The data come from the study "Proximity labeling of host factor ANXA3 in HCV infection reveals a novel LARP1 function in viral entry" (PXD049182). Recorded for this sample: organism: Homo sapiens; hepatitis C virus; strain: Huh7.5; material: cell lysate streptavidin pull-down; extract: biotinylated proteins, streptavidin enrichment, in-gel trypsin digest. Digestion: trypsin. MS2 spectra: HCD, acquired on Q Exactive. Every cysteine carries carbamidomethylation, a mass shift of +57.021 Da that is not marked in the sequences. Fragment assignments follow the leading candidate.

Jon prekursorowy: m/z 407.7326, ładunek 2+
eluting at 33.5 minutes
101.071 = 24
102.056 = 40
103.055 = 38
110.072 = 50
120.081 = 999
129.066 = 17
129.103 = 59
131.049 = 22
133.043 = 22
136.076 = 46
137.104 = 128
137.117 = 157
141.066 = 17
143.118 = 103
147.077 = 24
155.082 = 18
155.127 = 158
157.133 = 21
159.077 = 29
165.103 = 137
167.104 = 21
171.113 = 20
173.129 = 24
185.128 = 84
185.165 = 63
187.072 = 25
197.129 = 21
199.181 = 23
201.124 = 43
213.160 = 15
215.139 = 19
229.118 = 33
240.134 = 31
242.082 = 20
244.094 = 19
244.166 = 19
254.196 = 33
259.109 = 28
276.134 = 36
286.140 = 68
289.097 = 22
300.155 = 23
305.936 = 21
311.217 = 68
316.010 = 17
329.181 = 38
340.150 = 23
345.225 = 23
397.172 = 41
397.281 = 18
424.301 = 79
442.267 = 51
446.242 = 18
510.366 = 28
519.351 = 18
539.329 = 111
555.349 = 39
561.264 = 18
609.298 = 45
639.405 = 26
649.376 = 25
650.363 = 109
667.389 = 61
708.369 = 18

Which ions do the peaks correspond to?
155.127: y1 | 254.196: y2 | 311.217: y3 | 424.301: y4 | 539.329: y5 | 667.389: y6 | 276.134: b2 | 561.264: b5 | 137.117: y1-H2O | 649.376: y6-H2O | 650.363: y6-NH3 | 259.109: b2-NH3 | 143.118: internal-LG-CO | 171.113: internal-LG | 201.124: internal-DL-CO | 229.118: internal-DL | 244.094: internal-QD | 286.140: internal-DLG | 101.071: Q immonium | 120.081: F immonium

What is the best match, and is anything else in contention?
FQDLGVK[Label:13C(6)15N(2)], 0.99

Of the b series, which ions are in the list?
b2 and b5.

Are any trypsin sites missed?
None present.

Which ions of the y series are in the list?
y1, y2, y3, y4, y5 and y6.